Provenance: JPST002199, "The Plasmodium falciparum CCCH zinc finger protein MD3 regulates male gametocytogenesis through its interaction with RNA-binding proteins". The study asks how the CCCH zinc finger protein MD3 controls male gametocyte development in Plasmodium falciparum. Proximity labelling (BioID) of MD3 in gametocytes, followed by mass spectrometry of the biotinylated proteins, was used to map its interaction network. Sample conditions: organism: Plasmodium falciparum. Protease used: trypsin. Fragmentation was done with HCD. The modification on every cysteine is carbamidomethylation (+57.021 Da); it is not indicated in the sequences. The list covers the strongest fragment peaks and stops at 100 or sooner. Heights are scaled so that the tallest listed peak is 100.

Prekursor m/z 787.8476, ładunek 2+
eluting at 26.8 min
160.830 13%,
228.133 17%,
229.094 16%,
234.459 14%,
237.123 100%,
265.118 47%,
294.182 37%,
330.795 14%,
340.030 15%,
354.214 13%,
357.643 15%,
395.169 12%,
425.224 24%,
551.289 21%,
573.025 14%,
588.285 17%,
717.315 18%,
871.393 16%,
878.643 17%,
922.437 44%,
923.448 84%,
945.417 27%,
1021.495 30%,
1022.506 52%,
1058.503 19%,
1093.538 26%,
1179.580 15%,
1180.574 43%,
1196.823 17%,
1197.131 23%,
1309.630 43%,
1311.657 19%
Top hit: SSNNNLNNEYMFK [very strong]
Modified residues: none
Molecular formula: C66H99N19O24S
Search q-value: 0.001
Measured neutral mass: 1573.681 Da
Fragment annotation:
ion	m/z
y2	294.182
y7	945.417
y3	425.224
y8	1058.503
y4	588.285